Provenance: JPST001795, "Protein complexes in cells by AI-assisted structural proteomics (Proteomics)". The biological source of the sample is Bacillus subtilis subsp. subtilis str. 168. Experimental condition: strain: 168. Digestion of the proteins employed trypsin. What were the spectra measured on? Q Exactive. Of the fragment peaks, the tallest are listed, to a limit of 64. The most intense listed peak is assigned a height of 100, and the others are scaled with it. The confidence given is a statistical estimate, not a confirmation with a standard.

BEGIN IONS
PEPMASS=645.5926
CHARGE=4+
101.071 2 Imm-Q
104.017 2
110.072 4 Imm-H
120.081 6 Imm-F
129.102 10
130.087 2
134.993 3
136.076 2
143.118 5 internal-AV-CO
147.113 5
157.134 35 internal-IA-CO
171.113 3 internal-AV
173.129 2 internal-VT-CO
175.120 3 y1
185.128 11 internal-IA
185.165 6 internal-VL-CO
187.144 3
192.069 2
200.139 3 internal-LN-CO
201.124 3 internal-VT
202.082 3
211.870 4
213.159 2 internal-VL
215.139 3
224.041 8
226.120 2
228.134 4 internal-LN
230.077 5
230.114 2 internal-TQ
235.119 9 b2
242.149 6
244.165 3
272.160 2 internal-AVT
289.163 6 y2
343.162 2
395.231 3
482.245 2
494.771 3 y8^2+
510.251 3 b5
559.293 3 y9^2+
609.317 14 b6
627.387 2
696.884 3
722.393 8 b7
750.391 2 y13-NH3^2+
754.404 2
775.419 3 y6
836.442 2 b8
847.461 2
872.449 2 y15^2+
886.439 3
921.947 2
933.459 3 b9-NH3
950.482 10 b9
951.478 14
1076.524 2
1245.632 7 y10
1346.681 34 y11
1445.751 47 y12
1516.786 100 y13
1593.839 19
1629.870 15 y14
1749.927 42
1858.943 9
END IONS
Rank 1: HPGFAVLNNIAVTQEGRPLFENR, firm, 99%
Explained intensity: 68%; Bonds covered: 15 of 22; From protein: Heme-degrading monooxygenase HmoB (hmoB, P38049); Precursor neutral mass: 2578.341 Da; Residues the ladder does not order: H1-P2, G3-A5, G16-R17, P18-E21